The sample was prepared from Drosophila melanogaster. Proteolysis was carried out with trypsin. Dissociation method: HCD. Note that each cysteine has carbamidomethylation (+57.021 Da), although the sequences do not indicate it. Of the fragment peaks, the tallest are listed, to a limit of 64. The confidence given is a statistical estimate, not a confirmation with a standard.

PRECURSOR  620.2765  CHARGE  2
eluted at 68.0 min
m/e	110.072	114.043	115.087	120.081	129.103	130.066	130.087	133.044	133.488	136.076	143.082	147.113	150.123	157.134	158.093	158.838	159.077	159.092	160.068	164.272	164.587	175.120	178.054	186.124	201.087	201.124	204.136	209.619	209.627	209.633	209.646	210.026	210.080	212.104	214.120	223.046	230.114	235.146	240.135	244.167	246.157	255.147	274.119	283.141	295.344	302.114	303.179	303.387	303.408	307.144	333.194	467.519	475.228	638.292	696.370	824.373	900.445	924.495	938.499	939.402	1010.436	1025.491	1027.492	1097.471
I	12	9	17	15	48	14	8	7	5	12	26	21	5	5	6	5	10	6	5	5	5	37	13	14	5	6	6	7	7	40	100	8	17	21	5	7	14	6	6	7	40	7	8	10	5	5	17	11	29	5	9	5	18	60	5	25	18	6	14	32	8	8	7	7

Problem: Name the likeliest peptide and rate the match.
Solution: AASAN[Deamidated]WYGGDAR (prob. 0.99)

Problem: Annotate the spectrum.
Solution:
- y1, 175.120
- y2, 246.157
- y5, 475.228
- y6, 638.292
- y7, 824.373
- y8, 939.402
- y9, 1010.436
- y10, 1097.471
- b2, 143.082
- b3, 230.114
- y1-NH3, 158.093
- b3-H2O, 212.104
- b4-H2O, 283.141
- a2, 115.087
- imm. Y, 136.076
- imm. W, 159.092

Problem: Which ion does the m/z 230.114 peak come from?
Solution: m/z 230.114 is b3: the first 3 residues (AAS), charge 1+.

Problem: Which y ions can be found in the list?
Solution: y1, y2, y5, y6, y7, y8, y9 and y10.